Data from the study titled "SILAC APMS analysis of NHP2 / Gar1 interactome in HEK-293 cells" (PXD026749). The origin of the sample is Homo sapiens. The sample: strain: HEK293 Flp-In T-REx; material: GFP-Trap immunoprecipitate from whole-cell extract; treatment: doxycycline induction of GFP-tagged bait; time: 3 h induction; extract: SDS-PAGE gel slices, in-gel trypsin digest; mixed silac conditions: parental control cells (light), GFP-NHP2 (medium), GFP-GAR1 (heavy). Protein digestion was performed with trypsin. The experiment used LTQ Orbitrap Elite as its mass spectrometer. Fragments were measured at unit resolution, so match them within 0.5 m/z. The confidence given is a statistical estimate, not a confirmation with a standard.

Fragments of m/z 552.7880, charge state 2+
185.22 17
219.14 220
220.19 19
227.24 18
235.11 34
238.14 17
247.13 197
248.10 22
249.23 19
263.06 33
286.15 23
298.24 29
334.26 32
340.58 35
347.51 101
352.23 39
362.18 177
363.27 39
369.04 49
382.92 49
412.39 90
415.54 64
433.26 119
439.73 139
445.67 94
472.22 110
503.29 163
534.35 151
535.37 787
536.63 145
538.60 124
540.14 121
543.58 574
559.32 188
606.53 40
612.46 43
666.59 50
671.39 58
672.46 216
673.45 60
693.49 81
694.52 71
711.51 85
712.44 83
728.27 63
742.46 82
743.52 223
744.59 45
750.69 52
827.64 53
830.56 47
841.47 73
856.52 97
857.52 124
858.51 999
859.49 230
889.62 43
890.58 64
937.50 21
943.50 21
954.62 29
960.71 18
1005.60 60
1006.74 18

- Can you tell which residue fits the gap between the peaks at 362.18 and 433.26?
  Spacing 71.08 -> alanine (A), residue mass 71.04.

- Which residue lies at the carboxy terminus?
  Lysine, i.e. K.

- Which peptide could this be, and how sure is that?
  VFDAIM(ox)NFK(+4) [high, 99%]

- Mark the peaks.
  858.51 y7, 543.58 p-H2O²⁺, 859.49 y7+i, 743.52 y6, 219.14 a2, 672.46 y5, 247.13 b2, 559.32 y4, 362.18 b3, 503.29 y8²⁺, 433.26 b4, 412.39 y3, 693.49 b6, 841.47 y7-NH3, 673.45 y5+i, 1005.60 y8, 744.59 y6+i, 363.27 b3+i, 334.26 a3, 954.62 b8, 298.24 y2, 937.50 b8-NH3, 1006.74 y8+i

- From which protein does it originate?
  Elongation factor 2 (EEF2, P13639), residues 300 to 308.